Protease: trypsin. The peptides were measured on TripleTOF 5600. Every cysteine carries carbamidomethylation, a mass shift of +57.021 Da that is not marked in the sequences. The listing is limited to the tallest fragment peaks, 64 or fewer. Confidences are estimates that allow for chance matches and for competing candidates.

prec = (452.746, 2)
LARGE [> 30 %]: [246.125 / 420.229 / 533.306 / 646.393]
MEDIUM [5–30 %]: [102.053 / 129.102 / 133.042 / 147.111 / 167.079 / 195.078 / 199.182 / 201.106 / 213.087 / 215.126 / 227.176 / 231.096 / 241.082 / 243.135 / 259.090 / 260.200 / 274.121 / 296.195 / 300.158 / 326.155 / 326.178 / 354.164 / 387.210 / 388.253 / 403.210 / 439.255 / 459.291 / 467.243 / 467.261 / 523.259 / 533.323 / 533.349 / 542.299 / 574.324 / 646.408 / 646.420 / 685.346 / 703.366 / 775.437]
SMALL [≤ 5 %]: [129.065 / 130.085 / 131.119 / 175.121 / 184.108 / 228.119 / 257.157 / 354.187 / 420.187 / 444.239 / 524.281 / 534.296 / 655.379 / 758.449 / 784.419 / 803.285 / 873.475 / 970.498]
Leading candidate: EELLCLK - toss-up; else EELICLK - toss-up
These differ only by I and L, which have the same mass.
Explained peaks, assuming the first:
* 147.111 = y1+
* 260.200 = y2+
* 420.229 = y3+
* 533.306 = y4+
* 646.393 = y5+
* 775.437 = y6+
* 259.090 = b2+
* 129.102 = y1-H2O+
* 130.085 = y1-NH3+
* 241.082 = b2-H2O+
* 354.164 = b3-H2O+
* 467.243 = b4-H2O+
* 231.096 = a2+
* 444.239 = parent-NH3++
* 199.182 = LL-CO internal
* 227.176 = LL internal
* 246.125 = LC-CO internal
* 274.121 = LC internal
* 133.042 = imm C(cam)